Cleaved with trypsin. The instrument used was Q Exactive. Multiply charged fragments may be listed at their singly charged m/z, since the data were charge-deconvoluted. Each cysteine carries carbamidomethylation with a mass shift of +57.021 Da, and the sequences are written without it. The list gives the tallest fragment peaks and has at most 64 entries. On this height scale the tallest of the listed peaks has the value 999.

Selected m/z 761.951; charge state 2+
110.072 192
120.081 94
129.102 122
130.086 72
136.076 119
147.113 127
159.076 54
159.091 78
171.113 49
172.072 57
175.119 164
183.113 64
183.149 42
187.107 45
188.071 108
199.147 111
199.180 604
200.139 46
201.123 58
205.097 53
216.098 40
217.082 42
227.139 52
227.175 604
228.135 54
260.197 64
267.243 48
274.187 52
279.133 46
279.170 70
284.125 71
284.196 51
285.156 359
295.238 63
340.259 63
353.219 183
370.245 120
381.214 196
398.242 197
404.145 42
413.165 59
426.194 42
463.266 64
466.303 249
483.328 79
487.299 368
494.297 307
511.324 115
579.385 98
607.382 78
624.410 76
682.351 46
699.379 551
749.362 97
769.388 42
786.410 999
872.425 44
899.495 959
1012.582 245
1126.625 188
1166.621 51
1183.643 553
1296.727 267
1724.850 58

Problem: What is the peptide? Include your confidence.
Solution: LLLGNLLSPDNVVR
Confidence: 0.99

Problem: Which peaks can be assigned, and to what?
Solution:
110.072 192 unknown
120.081 94 unknown
129.102 122 unknown
130.086 72 unknown
136.076 119 unknown
147.113 127 unknown
159.076 54 unknown
159.091 78 unknown
171.113 49 int LG
172.072 57 int GN
175.119 164 y1
183.113 64 int LS-H2O
183.149 42 unknown
187.107 45 unknown
188.071 108 unknown
199.147 111 unknown
199.180 604 a2
200.139 46 int NL-CO
201.123 58 int LS
205.097 53 unknown
216.098 40 unknown
217.082 42 unknown
227.139 52 unknown
227.175 604 b2
228.135 54 int NL
260.197 64 unknown
267.243 48 unknown
274.187 52 y2
279.133 46 unknown
279.170 70 unknown
284.125 71 unknown
284.196 51 int LLG
285.156 359 int LGN
295.238 63 unknown
340.259 63 b3
353.219 183 unknown
370.245 120 unknown
381.214 196 unknown
398.242 197 int LLGN
404.145 42 unknown
413.165 59 unknown
426.194 42 unknown
463.266 64 unknown
466.303 249 unknown
483.328 79 a5
487.299 368 y4
494.297 307 b5-NH3
511.324 115 b5
579.385 98 unknown
607.382 78 b6-NH3
624.410 76 b6
682.351 46 y6-NH3
699.379 551 y6
749.362 97 unknown
769.388 42 y7-NH3
786.410 999 y7
872.425 44 unknown
899.495 959 y8
1012.582 245 y9
1126.625 188 y10
1166.621 51 y11-NH3
1183.643 553 y11
1296.727 267 y12
1724.850 58 unknown

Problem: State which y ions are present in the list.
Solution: y1, y2, y4, y6, y7, y8, y9, y10, y11 and y12.